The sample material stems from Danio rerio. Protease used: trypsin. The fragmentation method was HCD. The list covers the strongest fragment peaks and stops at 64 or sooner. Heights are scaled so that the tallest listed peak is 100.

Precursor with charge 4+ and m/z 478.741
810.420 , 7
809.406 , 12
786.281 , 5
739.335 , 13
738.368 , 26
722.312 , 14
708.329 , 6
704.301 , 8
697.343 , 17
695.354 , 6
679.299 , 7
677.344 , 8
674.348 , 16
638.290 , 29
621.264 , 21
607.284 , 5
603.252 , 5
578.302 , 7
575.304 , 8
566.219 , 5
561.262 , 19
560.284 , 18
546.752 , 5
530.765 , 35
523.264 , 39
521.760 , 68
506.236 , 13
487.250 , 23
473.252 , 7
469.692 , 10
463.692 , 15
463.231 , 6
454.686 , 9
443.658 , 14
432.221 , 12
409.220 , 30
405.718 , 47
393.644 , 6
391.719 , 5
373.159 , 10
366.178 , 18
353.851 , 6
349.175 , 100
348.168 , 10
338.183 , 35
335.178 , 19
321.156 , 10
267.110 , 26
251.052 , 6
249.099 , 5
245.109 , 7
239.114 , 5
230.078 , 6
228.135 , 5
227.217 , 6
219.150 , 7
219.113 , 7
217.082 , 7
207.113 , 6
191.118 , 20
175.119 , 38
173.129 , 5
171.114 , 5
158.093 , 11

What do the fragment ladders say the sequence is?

The neutral mass is 1910.935 Da for the 4+ precursor at m/z 478.741.

y series from the C-terminal end, starting value H2O + H+ (19.018):
y1 175.119: +156.101 = R
y2 338.183: +163.064 = Y
y3 409.220: +71.037 = A
y4 523.264: +114.044 = N
y5 638.290: +115.026 = D
y6 739.335: +101.045 = T
Taking the last y ion from MH+ leaves 1172.61 = an unresolved gap

b-ion series, N-terminus onward, starting at 1.007 (a proton):
b2 267.110: +266.103 = a gap that may be E + H (this step gives no order)
b3 366.178: +99.068 = V
b4 463.231: +97.053 = P
b5 560.284: +97.053 = P
b6 697.343: +137.059 = H
b7 810.420: +113.077 = L/I

From b 810.420, y 739.335 and the neutral mass: 363.19 = an unresolved gap

The steps fix <266.103>VPPHL<363.19>TDNAYR, where a mass stands for residues that they leave open. I and L are not distinguished.

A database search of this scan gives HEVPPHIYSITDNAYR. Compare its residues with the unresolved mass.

HE accounts for the 266.103 gap (calc. 266.102).
YSI accounts for the 363.19 gap (calc. 363.179).
Total: 1910.928 Da calculated, 1910.935 Da from the precursor.

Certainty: secure
Peak labels: {"158.093": "y1-NH3", "175.119": "y1", "217.082": "int TD", "230.078": "int DN", "239.114": "a2", "249.099": "b2-H2O", "267.110": "b2", "321.156": "y2-NH3", "338.183": "y2", "348.168": "b3-H2O", "349.175": "b6^2", "366.178": "b3", "405.718": "b7^2", "409.220": "y3", "463.231": "b4", "487.250": "b8^2", "506.236": "y4-NH3", "521.760": "b9-H2O^2", "523.264": "y4", "530.765": "b9^2", "560.284": "b5", "578.302": "b10-H2O^2", "621.264": "y5-NH3", "638.290": "y5", "695.354": "int PPHIYS", "697.343": "b6", "722.312": "y6-NH3", "739.335": "y6", "810.420": "b7"}